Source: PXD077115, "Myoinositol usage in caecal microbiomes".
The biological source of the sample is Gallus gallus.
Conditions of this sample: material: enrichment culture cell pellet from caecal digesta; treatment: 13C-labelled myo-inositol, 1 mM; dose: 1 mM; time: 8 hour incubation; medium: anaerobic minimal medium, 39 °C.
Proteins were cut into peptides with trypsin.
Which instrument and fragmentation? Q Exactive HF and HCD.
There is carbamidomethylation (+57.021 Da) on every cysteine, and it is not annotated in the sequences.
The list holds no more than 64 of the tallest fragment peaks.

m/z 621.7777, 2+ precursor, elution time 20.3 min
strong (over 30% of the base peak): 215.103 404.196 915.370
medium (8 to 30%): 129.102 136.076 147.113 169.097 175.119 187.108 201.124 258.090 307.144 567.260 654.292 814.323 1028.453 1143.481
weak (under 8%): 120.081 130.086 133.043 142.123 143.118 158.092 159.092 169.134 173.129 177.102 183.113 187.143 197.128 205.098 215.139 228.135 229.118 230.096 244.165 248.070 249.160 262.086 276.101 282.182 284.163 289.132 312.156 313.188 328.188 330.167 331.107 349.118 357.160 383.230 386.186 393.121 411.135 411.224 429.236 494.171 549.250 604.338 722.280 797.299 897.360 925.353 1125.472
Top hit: VDLTCSYPCK [firm, 99%]
Mods: only the fixed ones
Formula: C52H83N13O18S2
Calculated mass: 1241.5420 Da
Cleavages seen: 9 of 9
Protein: Polymeric immunoglobulin receptor (PIGR, A0A8V1ACV0)
Organism: Gallus gallus
Observed mass: 1241.541 Da
Ion assignments:
y1-H2O+ 129.102
y1-NH3+ 130.086
C(cam) immonium 133.043
Y immonium 136.076
y1+ 147.113
a2+ 187.108
LT-CO internal 187.143
LT-H2O internal 197.128
DL-CO internal 201.124
b2+ 215.103
LT internal 215.139
DL internal 229.118
PC-CO internal 230.096
CS internal 248.070
PC internal 258.090
TC internal 262.086
y2-H2O+ 289.132
y2+ 307.144
DLT-H2O internal 312.156
b3+ 328.188
DLT internal 330.167
TCS-H2O internal 331.107
TCS internal 349.118
y3-H2O+ 386.186
CSY-H2O internal 393.121
y3+ 404.196
CSY internal 411.135
b4-H2O+ 411.224
b4+ 429.236
y4-H2O+ 549.250
y4+ 567.260
y5+ 654.292
y6-NH3+ 797.299
y6+ 814.323
y7-H2O+ 897.360
y7+ 915.370
y8+ 1028.453
y9-H2O+ 1125.472
y9+ 1143.481